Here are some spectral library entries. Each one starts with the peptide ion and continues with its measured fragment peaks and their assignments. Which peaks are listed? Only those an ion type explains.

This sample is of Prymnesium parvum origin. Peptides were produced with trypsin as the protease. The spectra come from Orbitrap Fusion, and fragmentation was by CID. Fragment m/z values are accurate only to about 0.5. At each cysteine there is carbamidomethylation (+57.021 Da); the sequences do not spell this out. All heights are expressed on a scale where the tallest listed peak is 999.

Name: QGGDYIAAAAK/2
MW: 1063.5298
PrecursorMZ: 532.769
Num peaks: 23
218.14 53 y2+
289.22 73 y3+
340.11 15 b4-H2O+
341.13 54 b4-NH3+
360.24 88 y4+
431.31 292 y5+
432.28 52 y5+ isotope
504.22 151 b5-NH3+
505.21 43 b5-NH3+ isotope
523.75 999 prec-H2O++
544.32 145 y6+
545.28 51 y6+ isotope
617.33 136 b6-NH3+
618.33 38 b6-NH3+ isotope
688.29 55 b7-NH3+
689.28 28 b7-NH3+ isotope
707.44 76 y7+
708.37 28 y7+ isotope
759.38 46 b8-NH3+
760.34 15 b8-NH3+ isotope
830.37 40 b9-NH3+
831.37 18 b9-NH3+ isotope
901.45 16 b10-NH3+
Reliability: 0.99

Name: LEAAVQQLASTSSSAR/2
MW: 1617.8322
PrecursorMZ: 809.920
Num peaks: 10
484.31 318 b5+
608.31 585 y6+
689.34 375 y14++
695.25 999 y7+
766.35 931 y8+
801.36 610 prec-H2O++
879.34 327 y9+
1007.48 383 y10+
1135.57 301 y11+
1234.62 403 y12+
Reliability: 0.99